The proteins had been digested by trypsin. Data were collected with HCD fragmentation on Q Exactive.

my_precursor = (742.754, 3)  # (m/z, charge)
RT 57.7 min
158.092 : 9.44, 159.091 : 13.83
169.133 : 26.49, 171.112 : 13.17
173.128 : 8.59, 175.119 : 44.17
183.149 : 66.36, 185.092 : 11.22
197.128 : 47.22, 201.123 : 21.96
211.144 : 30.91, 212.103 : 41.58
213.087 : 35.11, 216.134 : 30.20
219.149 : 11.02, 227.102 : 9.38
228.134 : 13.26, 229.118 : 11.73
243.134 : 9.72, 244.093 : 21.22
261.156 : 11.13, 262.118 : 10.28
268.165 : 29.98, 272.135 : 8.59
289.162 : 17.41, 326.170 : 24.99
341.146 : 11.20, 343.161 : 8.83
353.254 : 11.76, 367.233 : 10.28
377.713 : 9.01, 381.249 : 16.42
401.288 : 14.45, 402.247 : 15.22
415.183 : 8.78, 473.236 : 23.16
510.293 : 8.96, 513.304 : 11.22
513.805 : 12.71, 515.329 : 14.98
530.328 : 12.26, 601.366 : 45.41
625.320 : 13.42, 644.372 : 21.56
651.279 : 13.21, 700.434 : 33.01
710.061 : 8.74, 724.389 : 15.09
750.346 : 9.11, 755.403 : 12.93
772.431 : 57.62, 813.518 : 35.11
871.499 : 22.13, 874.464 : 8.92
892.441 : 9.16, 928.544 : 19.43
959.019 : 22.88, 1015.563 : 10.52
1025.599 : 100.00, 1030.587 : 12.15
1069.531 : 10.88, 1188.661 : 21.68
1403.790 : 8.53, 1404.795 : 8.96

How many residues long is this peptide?
The peptide is 20 residues long.

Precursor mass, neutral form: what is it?
Subtract 1.00728 from the m/z and multiply the result by 3: 2225.240 Da.

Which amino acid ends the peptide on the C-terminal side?
R = arginine.

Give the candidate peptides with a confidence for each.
{"VPLGLEDVSKYPDLVAELLR": "99%"}

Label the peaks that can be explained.
y1-NH3 (158.09), a2 (169.13), y1 (175.12), b2 (197.13), PLG internal (268.17), PDL internal (326.17), b4 (367.23), PLGL internal (381.25), y3 (401.29), GLED internal (415.18), PLGLE internal (510.29), y9²⁺ (513.30), y9²⁺ M+1 (513.81), y4 (530.33), y5 (601.37), PLGLED internal (625.32), y6 (700.43), b7 (724.39), y7 (813.52), y8 (928.54), y17²⁺ (959.02), y18²⁺ (1015.56), y9 (1025.60), y10 (1188.66), y12 (1403.79), y12 M+1 (1404.80)
Probable second peptide in the scan: NPEYFVDC(+57.02)FNAVQELINR/3 at m/z 743.35, with b2 (212.10), y2 (289.16), b3 (341.15), y3 (402.25), y4 (515.33), y5 (644.37), b5 (651.28), b6 (750.35), y6 (772.43), y7 (871.50)